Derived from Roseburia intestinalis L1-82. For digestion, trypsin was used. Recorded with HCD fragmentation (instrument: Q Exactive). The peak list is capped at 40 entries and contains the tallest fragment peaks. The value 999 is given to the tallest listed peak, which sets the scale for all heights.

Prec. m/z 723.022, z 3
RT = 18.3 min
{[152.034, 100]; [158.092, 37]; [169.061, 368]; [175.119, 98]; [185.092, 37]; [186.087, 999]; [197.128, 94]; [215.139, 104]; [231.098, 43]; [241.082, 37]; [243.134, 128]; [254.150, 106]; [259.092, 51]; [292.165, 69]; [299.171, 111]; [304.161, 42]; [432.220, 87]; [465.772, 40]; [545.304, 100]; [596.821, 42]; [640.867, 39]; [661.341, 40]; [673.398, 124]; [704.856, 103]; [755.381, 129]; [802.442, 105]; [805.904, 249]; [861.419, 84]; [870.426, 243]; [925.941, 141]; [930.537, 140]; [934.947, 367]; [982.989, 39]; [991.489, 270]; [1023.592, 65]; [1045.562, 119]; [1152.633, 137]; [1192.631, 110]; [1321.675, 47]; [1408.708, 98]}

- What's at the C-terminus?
  R = arginine.

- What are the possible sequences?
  {"GQIEETTSEFDKEKLQER": 0.99}

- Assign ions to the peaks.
    158.09 a2
  169.06 b2-NH3
  175.12 y1
  186.09 b2
  215.14 int. IE-CO
  231.10 int. ET
  241.08 int. EE-H2O
  243.13 int. IE
  259.09 int. EE
  299.17 b3
  304.16 y2
  432.22 y3
  465.77 y7 2+
  545.30 y4
  596.82 y9 2+
  661.34 y10 2+
  673.40 y5
  704.86 y11 2+
  755.38 y12 2+
  802.44 y6
  805.90 y13 2+
  861.42 y14-H2O 2+
  870.43 y14 2+
  925.94 y15-H2O 2+
  930.54 y7
  934.95 y15 2+
  991.49 y16 2+
  1045.56 y8
  1192.63 y9
  1321.68 y10
  1408.71 y11

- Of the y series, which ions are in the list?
  y1, y2, y3, y4, y5, y6, y7, y8, y9, y10, y11, y12, y13, y14, y15 and y16.

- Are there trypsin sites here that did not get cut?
  Missed cleavages: 2; C-terminal to K12 and K14.

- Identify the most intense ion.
  The peak at m/z 186.087 is b2: the first 2 residues (GQ), charge 1+.

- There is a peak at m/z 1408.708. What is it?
  The peak at m/z 1408.708 is the ion y11, which here means the last 11 residues (SEFDKEKLQER), charge 1+.